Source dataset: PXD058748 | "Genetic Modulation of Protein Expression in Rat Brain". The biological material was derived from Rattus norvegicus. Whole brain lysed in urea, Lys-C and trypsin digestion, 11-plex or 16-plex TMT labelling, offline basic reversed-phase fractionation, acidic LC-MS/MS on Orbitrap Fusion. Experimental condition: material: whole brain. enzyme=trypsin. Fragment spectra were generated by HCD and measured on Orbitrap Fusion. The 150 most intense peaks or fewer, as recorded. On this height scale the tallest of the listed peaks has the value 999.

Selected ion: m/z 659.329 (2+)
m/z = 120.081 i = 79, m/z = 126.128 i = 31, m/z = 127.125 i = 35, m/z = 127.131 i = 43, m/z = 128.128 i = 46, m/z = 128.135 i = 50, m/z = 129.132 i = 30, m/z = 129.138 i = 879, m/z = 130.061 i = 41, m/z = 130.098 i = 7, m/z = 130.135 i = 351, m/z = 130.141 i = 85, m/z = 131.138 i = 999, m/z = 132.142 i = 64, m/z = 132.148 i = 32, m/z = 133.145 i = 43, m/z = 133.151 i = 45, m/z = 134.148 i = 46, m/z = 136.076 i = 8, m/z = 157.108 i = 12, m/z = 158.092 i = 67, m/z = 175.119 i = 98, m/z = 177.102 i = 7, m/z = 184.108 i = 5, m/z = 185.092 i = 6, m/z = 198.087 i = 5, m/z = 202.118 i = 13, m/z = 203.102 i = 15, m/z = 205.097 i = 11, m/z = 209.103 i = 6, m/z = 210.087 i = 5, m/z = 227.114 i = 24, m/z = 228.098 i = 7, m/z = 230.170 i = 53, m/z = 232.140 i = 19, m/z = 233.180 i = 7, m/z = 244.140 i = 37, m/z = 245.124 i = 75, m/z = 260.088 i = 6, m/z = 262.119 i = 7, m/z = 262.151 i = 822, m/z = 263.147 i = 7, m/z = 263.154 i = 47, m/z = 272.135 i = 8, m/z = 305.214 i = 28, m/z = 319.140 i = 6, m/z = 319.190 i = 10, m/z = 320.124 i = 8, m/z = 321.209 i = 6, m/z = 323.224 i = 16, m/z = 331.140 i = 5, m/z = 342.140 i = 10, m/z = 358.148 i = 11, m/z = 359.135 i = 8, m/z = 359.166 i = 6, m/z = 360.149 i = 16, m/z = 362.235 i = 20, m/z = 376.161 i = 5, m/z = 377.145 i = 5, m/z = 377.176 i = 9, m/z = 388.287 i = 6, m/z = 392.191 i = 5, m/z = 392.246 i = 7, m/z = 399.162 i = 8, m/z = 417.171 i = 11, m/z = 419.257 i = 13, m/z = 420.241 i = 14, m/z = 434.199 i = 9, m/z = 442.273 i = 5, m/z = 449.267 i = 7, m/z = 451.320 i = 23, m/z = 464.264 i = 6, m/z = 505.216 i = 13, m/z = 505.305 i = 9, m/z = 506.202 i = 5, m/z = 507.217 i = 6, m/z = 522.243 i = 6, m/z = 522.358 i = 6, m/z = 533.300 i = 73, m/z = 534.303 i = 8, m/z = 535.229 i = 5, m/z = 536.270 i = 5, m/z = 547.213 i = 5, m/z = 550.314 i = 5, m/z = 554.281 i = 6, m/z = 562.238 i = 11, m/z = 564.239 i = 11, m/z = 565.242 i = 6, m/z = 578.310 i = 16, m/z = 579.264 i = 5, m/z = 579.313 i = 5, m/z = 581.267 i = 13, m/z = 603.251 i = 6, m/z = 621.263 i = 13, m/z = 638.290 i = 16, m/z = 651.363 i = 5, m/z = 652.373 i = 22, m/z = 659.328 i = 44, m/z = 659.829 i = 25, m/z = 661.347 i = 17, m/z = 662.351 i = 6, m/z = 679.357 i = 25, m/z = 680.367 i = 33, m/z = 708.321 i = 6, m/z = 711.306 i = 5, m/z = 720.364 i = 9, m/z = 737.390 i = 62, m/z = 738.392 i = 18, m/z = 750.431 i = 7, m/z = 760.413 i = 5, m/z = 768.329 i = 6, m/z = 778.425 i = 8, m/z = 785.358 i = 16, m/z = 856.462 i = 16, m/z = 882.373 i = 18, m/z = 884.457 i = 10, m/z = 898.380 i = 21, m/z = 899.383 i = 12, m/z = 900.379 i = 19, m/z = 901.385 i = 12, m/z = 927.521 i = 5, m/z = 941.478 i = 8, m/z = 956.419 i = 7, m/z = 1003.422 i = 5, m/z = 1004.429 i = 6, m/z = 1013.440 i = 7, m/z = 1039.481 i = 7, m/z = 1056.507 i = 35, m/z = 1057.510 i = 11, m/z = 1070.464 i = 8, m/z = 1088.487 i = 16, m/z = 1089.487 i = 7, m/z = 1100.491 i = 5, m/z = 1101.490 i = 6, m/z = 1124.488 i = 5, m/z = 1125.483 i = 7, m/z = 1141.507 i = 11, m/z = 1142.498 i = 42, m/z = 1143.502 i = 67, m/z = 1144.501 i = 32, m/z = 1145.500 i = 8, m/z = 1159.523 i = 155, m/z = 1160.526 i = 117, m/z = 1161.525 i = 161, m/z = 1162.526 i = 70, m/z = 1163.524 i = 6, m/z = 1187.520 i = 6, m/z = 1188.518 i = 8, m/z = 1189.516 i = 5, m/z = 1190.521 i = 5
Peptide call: (+304.21)-GGNFGFGDSR
Probability: 0.99
Other possibilities: none in contention
Modifications: a TMTpro tag on the N-terminus; Elemental formula: C51[13C]7H85N15[15N]2O18; Organism: Rattus norvegicus
Annotated peaks: Imm-F at 120.08; tag reporter at 126.13; tag reporter at 127.13; tag reporter at 127.13; tag reporter at 128.13; tag reporter at 128.14; tag reporter at 129.13; tag reporter at 129.14; tag reporter at 130.14; tag reporter at 130.14; tag reporter at 131.14; tag reporter at 132.14; tag reporter at 132.15; tag reporter at 133.15; tag reporter at 133.15; tag reporter at 134.15; y1-H2O at 157.11; y1-NH3 at 158.09; y1 at 175.12; internal FG-CO at 177.10; internal FG at 205.10; y2-H2O at 244.14; y2-NH3 at 245.12; internal GDS at 260.09; internal NF at 262.12; y2 at 262.15; y2 iso1 at 263.15; intact tag at 305.21; internal GNF at 319.14; internal FGD at 320.12; y3-H2O at 359.17; y3-NH3 at 360.15; b1 at 362.24; internal GNFG at 376.16; internal GFGD at 377.15; y3 at 377.18; y4-NH3 at 417.17; b2 at 419.26; y4 at 434.20; a3 at 505.31; b3 at 533.30; b3 iso1 at 534.30; y5-NH3 at 564.24; y5-NH3 iso1 at 565.24; y5 at 581.27; y6-NH3 at 621.26; y6 at 638.29; a4 at 652.37; precursor++ at 659.33; precursor++ iso1 at 659.83; b4 at 680.37; b5-NH3 at 720.36; b5 at 737.39; b5 iso1 at 738.39; y7-NH3 at 768.33; y7 at 785.36; a6 at 856.46; y8-NH3 at 882.37; b6 at 884.46; b7 at 941.48; y9 at 956.42; b8-NH3 at 1039.48; b8 at 1056.51; b8 iso1 at 1057.51